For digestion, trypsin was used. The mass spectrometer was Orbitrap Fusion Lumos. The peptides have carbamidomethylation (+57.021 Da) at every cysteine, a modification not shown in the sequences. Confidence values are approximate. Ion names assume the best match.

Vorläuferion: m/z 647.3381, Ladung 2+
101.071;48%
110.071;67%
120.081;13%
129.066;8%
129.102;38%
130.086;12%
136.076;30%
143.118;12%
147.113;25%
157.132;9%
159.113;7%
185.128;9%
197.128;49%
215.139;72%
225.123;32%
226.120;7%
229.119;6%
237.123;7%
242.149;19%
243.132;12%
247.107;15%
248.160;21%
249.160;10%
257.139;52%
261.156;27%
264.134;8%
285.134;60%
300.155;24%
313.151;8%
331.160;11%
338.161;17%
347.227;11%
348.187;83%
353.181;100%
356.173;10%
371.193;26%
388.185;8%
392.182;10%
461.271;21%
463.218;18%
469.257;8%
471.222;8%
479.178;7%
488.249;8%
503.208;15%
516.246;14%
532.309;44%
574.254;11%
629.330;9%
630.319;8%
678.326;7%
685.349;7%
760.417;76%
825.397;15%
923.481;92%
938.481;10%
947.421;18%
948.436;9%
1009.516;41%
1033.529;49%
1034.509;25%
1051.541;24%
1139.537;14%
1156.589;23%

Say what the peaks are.
Q immonium: 101.071
y1-H2O: 129.102
y1-NH3: 130.086
Y immonium: 136.076
y1: 147.113
internal AI-CO: 157.132
internal AI: 185.128
a2: 215.139
b2-H2O: 225.123
internal ID: 229.119
internal LQ: 242.149
b2: 243.132
y2: 261.156
internal IDA: 300.155
y3-NH3: 331.160
y3: 348.187
b3-H2O: 353.181
b3: 371.193
internal YID: 392.182
y4: 461.271
internal YIDA: 463.218
b4-H2O: 516.246
y5: 532.309
b5-H2O: 629.330
y7: 760.417
y8: 923.481
y9-NH3: 1034.509
y9: 1051.541

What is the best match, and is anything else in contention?
1) ELQYIDAISNK (99%)

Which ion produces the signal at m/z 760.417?
What appears at m/z 760.417 is y7, namely the last 7 residues (IDAISNK), charge 1+.

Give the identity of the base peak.
Ion b3-H2O is the peak at m/z 353.181: the first 3 residues (ELQ), charge 1+ after loss of water.